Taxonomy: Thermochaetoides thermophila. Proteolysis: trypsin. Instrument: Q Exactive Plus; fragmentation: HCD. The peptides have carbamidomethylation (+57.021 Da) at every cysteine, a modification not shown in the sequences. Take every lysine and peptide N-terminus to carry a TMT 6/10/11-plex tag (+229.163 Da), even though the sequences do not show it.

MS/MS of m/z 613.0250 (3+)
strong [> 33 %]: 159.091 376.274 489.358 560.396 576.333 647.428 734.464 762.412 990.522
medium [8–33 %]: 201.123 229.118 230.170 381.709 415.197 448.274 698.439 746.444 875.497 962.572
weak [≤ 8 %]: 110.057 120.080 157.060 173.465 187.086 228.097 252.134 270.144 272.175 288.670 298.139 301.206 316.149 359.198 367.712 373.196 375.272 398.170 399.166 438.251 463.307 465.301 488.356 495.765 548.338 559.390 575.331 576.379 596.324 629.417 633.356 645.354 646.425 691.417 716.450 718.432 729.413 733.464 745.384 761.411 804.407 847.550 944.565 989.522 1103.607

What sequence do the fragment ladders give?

Precursor: m/z 613.0250; charge: 3+; neutral mass: 1836.053 Da.

y-ion series, C-terminus onward, starting at 19.018 (water plus a proton):
y1 376.274: +357.256 = K(+229.16)
y2 489.358: +113.084 = L/I
y3 560.396: +71.038 = A
y4 647.428: +87.032 = S
y5 734.464: +87.036 = S
y6 847.550: +113.086 = L/I
y7 962.572: +115.022 = D
Beyond the last y ion, up to the whole peptide (MH+): 874.49 = a stretch that the mass alone does not identify

b ions in order from the N-terminus, measured from a proton (1.007):
b1 301.206: +300.199 = A with the terminal +229.16
b2 448.274: +147.068 = F
b3 576.333: +128.059 = Q
b4 762.412: +186.079 = W
b5 875.497: +113.085 = L/I
b6 990.522: +115.025 = D
b7 1103.607: +113.085 = L/I

Record: peptide AFQWLDLSSAIK, matched; mass 1836.055 Da, calculated. The masses do not tell L from I, so that choice is not read from the ladders.

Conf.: 0.99
Fragment assignments: 990.522 -> b6+ | 576.333 -> b3+ | 489.358 -> y2+ | 762.412 -> b4+ | 376.274 -> y1+ | 647.428 -> y4+ | 734.464 -> y5+ | 560.396 -> y3+ | 159.091 -> immonium W | 875.497 -> b5+ | 962.572 -> y7+ | 448.274 -> b2+ | 229.118 -> internal LD | 230.170 -> intact tag | 415.197 -> internal WLD | 201.123 -> internal LS | 847.550 -> y6+ | 548.338 -> a3+ | 301.206 -> b1+ | 745.384 -> b4-NH3+ | 120.080 -> immonium F | 716.450 -> y5-H2O+ | 1103.607 -> b7+ | 316.149 -> internal DLS | 298.139 -> internal DLS-H2O | 629.417 -> y4-H2O+ | 944.565 -> y7-H2O+